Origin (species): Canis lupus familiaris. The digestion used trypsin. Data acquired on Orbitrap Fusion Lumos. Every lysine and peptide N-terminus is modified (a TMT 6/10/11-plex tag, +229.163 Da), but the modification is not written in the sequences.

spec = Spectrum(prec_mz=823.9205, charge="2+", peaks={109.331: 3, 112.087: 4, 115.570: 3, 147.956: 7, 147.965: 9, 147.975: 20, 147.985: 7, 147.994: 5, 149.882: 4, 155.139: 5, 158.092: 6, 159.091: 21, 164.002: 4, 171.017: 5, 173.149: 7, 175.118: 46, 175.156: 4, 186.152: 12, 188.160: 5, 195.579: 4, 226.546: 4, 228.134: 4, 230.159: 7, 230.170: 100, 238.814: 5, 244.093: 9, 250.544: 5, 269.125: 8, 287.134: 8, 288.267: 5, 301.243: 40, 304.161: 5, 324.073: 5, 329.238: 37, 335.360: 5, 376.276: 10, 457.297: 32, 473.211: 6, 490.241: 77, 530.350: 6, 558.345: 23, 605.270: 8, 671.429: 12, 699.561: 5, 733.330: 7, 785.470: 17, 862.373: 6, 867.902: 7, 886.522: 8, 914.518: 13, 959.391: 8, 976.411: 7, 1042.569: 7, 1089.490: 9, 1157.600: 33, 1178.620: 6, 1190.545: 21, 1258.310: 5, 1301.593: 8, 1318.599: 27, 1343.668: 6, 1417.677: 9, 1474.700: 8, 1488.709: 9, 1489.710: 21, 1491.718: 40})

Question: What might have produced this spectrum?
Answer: {"VQTLNEQDWER": "99%"}

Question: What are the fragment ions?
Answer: 230.170 -> cleaved tag; 490.241 -> y3; 175.118 -> y1; 301.243 -> a1; 329.238 -> b1; 1157.600 -> b8; 457.297 -> b2; 1318.599 -> y10; 558.345 -> b3; 1190.545 -> y9; 159.091 -> imm W; 785.470 -> b5; 914.518 -> b6; 671.429 -> b4; 244.093 -> int NE; 1089.490 -> y8; 605.270 -> y4; 959.391 -> y7-NH3; 287.134 -> y2-NH3; 886.522 -> a6; 1042.569 -> b7; 976.411 -> y7; 733.330 -> y5; 530.350 -> a3; 862.373 -> y6; 473.211 -> y3-NH3; 158.092 -> y1-NH3; 1343.668 -> b9; 304.161 -> y2; 112.087 -> imm R-NH3; 228.134 -> int LN

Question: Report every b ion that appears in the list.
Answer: b1, b2, b3, b4, b5, b6, b7, b8 and b9.

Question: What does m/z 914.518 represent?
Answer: For m/z 914.518, the assignment is b6: the first 6 residues (VQTLNE), charge 1+.

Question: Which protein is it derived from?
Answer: PTPRF interacting protein alpha 1 (PPFIA1, A0A8P0THW4), residues 595 to 605; number of other genes with the same peptide: 2.

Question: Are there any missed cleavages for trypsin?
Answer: Missed cleavages: none.